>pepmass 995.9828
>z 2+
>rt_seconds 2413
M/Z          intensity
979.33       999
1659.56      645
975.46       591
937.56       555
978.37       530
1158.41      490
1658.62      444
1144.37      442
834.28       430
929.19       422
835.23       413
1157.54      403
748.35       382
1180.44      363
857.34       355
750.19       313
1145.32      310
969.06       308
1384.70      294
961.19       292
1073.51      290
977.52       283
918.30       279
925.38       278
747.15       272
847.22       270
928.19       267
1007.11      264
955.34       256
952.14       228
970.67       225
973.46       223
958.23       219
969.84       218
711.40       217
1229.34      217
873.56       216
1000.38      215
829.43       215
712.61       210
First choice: KLESSSDSPAAASQEAVSQV
Confidence: fairly confident, 90%
Mods: none
Elemental formula: C81H135N23O35
Matched intensity: 28%
Bond coverage: 7 of 19
Measured neutral mass: 1989.951 Da
Residues the ladder does not order: K1-D7, P9-A11, S13-V17
Ion assignments: [(747.15, "b7"), (834.28, "b8"), (847.22, "y8"), (873.56, "b18++"), (918.30, "y9"), (937.56, "b19++"), (1073.51, "b11"), (1144.37, "b12"), (1145.32, "b12 13C"), (1157.54, "y12"), (1658.62, "b17")]

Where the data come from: Peptides were generated by digestion with trypsin. Fragment ions were generated by CID. Fragments were measured at unit resolution, so match them within 0.5 m/z.